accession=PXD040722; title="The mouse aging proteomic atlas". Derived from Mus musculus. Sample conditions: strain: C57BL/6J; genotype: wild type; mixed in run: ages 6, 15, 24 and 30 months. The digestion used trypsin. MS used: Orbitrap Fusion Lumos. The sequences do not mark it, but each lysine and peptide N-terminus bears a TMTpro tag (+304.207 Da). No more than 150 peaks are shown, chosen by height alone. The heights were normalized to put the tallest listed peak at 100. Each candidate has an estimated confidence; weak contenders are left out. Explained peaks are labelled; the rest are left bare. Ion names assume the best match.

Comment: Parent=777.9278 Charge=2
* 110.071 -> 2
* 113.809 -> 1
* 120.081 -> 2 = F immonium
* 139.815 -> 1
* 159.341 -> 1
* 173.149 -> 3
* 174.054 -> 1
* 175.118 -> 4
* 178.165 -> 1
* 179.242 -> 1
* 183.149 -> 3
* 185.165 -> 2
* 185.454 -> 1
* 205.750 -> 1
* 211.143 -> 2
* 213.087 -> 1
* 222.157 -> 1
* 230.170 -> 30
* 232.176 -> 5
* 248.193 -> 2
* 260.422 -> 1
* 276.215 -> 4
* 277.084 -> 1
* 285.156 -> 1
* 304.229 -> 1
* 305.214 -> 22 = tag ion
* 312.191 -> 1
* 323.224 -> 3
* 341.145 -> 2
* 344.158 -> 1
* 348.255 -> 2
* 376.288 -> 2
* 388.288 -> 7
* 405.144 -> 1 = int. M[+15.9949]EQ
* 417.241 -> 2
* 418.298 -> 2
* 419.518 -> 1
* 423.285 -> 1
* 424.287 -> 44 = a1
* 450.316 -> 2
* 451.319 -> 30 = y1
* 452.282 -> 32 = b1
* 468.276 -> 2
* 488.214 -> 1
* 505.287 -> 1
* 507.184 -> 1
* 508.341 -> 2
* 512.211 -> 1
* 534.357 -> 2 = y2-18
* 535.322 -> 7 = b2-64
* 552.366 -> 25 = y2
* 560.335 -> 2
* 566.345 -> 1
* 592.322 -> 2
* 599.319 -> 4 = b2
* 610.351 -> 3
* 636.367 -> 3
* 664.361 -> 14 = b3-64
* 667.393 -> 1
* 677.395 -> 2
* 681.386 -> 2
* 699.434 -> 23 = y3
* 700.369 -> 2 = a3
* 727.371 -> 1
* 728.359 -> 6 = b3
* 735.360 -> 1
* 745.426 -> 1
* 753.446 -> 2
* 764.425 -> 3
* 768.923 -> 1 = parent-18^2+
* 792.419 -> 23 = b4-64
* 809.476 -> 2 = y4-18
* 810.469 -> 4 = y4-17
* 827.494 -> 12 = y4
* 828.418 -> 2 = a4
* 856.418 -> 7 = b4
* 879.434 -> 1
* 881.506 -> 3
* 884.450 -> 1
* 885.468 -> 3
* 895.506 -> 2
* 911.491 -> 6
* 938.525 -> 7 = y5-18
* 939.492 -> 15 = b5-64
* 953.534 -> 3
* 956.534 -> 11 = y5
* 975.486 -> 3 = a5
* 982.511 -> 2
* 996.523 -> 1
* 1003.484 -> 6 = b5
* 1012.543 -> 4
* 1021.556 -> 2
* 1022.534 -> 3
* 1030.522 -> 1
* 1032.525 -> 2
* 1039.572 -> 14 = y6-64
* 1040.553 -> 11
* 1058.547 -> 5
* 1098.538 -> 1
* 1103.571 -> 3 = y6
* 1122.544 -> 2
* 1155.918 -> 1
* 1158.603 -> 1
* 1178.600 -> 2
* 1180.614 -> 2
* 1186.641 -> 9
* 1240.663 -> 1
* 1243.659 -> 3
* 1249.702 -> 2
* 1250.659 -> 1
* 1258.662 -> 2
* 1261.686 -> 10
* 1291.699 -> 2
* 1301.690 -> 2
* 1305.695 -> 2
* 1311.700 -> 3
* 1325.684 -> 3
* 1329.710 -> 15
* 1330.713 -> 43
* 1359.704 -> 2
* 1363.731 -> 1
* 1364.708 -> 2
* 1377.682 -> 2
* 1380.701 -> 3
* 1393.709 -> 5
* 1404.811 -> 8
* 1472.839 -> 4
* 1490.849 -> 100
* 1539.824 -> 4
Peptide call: FM[+15.9949]EQFTK, probability 99%
Formula: C59[13C]14H113N11[15N]4O19S | Theoretical neutral mass: 1553.8409 Da | Precursor error: +0.1 ppm | Share of listed intensity explained: 44% | Bonds covered: 6 of 6 | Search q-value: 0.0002 | Protein match: Huntingtin-interacting protein 1 (Hip1, Q8VD75) | Protein positions: 262-268 | Precursor neutral mass: 1553.841 Da | Order taken from the database: none